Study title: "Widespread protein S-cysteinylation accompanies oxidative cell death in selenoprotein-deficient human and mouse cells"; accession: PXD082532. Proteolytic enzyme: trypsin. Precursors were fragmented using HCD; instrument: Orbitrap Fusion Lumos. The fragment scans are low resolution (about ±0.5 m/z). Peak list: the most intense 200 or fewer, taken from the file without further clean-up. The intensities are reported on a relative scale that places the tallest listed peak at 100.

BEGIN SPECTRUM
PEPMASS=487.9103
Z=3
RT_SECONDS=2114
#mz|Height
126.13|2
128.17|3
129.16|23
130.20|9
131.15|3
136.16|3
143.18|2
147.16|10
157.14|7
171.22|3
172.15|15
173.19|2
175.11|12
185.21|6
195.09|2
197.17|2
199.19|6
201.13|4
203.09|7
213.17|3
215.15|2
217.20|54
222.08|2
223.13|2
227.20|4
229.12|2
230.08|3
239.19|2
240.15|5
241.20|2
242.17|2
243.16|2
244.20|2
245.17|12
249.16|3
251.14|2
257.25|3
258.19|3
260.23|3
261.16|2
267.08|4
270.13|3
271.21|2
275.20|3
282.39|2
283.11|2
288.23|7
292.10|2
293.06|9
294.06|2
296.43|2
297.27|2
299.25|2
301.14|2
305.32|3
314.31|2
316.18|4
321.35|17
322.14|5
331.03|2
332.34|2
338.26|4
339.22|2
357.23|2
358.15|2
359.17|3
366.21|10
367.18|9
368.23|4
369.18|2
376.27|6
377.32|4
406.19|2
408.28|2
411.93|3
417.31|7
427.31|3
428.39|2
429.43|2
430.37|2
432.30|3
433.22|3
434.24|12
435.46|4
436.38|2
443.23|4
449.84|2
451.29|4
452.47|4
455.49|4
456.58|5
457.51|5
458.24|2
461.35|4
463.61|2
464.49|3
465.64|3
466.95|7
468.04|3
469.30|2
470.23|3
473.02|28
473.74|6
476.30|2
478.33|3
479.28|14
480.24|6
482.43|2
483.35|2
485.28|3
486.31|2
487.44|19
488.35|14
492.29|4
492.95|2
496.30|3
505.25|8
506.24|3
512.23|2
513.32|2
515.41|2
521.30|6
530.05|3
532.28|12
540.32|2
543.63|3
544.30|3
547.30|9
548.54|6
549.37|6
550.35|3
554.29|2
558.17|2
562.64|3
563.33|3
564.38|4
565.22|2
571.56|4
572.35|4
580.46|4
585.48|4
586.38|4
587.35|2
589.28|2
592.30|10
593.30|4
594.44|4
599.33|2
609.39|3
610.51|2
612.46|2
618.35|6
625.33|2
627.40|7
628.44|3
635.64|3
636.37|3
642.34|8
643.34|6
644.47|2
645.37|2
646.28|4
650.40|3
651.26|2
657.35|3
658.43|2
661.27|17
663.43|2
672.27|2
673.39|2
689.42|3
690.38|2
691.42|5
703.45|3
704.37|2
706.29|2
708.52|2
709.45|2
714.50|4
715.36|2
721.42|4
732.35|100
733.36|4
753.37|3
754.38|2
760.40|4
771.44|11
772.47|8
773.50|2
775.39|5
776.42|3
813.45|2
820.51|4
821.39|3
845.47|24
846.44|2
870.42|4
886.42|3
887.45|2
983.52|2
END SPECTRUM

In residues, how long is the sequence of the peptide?
Its length is 11 residues.

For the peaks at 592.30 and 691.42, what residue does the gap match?
Difference 99.12, in line with valine (V) (residue mass 99.07).

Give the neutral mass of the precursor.
Subtract 1.00728 from the m/z and multiply the result by 3: 1460.709 Da.

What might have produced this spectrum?
C[+125.0477]HLLVEHETQK
Assignment confidence: 99%

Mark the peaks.
129.16 [y1-H2O], 147.16 [y1], 275.20 [y2], 366.21 [b2], 376.27 [y3], 479.28 [b3], 480.24 [b3+i], 592.30 [b4], 593.30 [b4+i], 642.34 [y5], 691.42 [b5], 771.44 [y6], 820.51 [b6]

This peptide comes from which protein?
Serine/threonine-protein kinase 10 (STK10, O94804, Homo sapiens), residues 888 to 898; number of other genes with the same peptide: 3.

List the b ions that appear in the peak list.
b2, b3, b4, b5 and b6.